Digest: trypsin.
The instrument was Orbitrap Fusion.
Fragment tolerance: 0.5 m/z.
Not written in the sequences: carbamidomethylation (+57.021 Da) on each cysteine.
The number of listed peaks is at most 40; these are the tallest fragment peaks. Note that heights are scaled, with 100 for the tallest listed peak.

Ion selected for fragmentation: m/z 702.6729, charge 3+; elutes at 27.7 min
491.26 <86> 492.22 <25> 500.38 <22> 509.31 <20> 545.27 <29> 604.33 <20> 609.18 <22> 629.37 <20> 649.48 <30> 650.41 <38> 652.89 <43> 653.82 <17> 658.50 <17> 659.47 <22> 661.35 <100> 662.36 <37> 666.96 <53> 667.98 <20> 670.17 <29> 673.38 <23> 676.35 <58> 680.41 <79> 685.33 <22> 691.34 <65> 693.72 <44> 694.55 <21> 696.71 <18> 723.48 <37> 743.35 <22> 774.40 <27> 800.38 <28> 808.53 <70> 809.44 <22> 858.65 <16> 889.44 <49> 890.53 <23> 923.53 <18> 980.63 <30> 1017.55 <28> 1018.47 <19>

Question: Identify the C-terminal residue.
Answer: Lysine, i.e. K.

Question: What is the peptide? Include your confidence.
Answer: {"MDKVDISDNAQDLGITENK": "99%"}

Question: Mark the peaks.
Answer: 491.26: y4, 492.22: y4 iso1, 509.31: y9^2, 545.27: b10^2 or y10^2, 604.33: y5, 609.18: b11^2, 659.47: y12^2, 661.35: y6, 662.36: y6 iso1, 666.96: b12^2, 685.33: b6-NH3, 696.71: precursor-H2O^3, 723.48: b13^2, 774.40: y7, 808.53: b15^2, 889.44: y8, 890.53: y8 iso1, 923.53: b17^2, 980.63: b18^2, 1017.55: y9

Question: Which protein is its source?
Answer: LytR family transcriptional regulator (B2M23_14055, A0AAC9QV65), residues 45 to 63; it is shared, with other genes numbering 1.

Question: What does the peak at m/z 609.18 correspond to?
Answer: m/z 609.18 corresponds to b11^2, i.e. the first 11 residues (MDKVDISDNAQ), charge 2+.